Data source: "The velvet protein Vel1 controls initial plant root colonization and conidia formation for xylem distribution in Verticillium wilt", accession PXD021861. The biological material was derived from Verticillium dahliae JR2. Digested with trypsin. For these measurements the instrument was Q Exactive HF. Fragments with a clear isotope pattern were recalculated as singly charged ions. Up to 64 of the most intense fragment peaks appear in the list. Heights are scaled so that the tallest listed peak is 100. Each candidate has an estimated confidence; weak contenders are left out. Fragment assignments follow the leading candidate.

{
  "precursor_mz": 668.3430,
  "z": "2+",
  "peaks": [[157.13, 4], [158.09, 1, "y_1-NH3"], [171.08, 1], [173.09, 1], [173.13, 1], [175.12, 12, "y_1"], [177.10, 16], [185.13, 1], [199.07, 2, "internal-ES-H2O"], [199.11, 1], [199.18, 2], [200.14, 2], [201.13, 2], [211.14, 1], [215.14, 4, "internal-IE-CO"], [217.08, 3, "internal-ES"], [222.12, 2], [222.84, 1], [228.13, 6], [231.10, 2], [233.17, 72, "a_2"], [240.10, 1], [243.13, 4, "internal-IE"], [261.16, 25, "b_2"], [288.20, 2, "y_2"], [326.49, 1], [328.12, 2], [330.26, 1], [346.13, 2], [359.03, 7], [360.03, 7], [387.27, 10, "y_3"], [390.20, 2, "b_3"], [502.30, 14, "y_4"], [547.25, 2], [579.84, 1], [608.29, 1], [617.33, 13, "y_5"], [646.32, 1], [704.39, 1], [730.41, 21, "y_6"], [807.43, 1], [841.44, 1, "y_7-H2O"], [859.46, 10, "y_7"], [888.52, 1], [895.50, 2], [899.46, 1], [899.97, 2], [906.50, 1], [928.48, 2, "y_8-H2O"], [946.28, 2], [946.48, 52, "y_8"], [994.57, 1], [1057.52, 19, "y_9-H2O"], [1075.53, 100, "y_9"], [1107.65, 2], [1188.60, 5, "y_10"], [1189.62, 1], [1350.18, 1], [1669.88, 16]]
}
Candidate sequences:
#1 FIESEIDDVIR, probability 99%
Elemental formula: C59H94N14O21
Calculated monoisotopic mass: 1334.6718 Da
Precursor error: -0.3 ppm
Matched intensity: 78%
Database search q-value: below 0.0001
Residues whose order the peaks leave open: none